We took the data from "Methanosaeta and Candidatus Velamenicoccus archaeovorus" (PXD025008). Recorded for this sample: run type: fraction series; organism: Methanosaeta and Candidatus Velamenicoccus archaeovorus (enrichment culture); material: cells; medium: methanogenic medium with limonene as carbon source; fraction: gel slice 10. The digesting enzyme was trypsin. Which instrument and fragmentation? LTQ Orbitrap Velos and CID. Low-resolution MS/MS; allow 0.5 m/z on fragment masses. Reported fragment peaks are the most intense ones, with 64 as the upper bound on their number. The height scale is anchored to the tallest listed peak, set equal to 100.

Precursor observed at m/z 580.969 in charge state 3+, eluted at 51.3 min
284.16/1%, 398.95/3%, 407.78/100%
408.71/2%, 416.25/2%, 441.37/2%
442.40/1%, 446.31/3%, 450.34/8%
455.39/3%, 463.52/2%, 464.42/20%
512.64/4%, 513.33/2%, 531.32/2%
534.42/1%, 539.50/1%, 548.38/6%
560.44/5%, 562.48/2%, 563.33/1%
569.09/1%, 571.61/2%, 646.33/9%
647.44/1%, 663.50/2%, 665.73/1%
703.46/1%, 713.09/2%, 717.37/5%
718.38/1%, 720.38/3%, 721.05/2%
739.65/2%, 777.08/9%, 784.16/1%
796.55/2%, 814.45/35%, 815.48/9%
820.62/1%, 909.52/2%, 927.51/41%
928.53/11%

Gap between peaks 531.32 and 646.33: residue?
The spacing of 115.01 matches aspartate (D), whose residue mass is 115.03.

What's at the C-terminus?
R = arginine.

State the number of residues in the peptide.
Peptide length = 15 residues.

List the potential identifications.
TSIVHFEIPADDIQR
Estimated confidence: 99%

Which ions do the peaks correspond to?
407.78 y(7)++ or b(7)++; 416.25 y(3); 464.42 y(8)++ or b(8)++; 531.32 y(4); 548.38 b(10)++; 646.33 y(5); 647.44 y(5) iso1; 663.50 b(12)++; 717.37 y(6); 718.38 y(6) iso1; 777.08 y(13)++; 814.45 y(7) or b(7); 927.51 y(8) or b(8)

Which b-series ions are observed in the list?
b10 and b12.

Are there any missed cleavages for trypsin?
No, none.

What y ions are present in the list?
y3, y4, y5, y6 and y13.